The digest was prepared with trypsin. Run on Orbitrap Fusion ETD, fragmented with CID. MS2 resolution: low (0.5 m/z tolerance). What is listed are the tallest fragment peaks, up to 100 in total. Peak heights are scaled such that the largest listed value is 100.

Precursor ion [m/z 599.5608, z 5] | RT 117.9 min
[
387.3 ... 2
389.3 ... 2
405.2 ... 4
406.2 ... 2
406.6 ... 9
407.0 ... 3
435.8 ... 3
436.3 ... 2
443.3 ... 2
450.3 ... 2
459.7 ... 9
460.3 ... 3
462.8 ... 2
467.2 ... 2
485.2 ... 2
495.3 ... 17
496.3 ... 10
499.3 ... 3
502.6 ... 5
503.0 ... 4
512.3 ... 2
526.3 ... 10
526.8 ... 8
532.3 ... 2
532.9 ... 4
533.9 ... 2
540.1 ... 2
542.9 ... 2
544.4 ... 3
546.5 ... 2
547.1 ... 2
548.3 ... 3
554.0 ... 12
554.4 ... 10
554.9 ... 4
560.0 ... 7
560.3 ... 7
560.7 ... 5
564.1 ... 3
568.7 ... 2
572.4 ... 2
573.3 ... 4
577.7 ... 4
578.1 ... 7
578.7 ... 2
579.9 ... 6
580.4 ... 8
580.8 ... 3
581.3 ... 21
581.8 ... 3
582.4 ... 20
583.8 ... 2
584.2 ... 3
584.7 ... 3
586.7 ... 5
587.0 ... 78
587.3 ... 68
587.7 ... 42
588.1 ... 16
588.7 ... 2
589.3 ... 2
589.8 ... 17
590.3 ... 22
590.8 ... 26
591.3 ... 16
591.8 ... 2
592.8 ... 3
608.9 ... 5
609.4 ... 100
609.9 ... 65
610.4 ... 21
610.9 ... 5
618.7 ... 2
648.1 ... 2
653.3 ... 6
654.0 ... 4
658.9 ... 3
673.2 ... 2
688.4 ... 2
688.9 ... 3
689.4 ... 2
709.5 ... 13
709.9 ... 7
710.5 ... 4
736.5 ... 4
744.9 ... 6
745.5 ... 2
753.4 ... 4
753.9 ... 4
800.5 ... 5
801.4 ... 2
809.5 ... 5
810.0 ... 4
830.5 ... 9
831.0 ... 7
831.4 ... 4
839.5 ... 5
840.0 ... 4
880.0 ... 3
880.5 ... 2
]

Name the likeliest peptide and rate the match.
HGAK[iTRAQ8plex]LLYAFAEATVPK[iTRAQ8plex]VTVITR (almost certain)

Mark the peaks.
609.4 y8++ | 688.4 y6 | 709.5 y10++

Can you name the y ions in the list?
y6, y8 and y10.

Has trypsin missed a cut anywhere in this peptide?
The missed-cleavage count is 2, with no cut after K4 and K16.